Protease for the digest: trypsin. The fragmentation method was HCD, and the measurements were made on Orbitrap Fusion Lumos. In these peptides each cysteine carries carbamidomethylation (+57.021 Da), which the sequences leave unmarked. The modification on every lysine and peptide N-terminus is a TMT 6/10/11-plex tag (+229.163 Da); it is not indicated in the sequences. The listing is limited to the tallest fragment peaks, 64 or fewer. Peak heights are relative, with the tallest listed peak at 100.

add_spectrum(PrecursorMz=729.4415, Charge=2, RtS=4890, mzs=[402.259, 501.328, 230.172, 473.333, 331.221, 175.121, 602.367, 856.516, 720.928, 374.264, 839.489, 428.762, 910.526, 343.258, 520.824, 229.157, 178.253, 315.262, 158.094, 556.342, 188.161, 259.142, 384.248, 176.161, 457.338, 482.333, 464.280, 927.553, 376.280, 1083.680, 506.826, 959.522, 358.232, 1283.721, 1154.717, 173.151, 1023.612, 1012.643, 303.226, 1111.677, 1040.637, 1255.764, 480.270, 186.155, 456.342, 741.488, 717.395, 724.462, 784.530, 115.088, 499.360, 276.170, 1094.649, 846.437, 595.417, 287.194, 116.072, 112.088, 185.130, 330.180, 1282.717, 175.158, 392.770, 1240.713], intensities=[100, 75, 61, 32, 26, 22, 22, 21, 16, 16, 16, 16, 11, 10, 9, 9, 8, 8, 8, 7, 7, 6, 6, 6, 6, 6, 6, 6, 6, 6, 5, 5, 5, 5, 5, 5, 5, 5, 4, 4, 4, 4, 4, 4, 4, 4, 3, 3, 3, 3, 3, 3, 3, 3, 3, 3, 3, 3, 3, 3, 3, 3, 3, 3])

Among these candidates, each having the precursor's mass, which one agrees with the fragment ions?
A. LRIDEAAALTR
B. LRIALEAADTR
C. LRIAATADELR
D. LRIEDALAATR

Final answer: D, LRIEDALAATR.

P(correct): 0.99
Fragment matches: 230.172 tag ion, 175.121 y1, 602.367 y6, 856.516 b5, 720.928 precursor-NH3^2+, 839.489 b5-NH3, 428.762 b5^2+, 910.526 b6-NH3, 343.258 b1, 520.824 b7^2+, 315.262 a1, 158.094 y1-NH3, 556.342 b8^2+, 259.142 y2-NH3, 482.333 b2-NH3, 464.280 b6^2+, 927.553 b6, 1083.680 a8, 959.522 y9, 1023.612 b7-NH3, 1012.643 a7, 1111.677 b8, 1040.637 b7, 480.270 y9^2+, 741.488 b4, 717.395 y7, 724.462 b4-NH3, 499.360 b2, 276.170 y2, 1094.649 b8-NH3, 846.437 y8, 595.417 b3-NH3, 112.088 Imm-R-NH3, 330.180 y3-NH3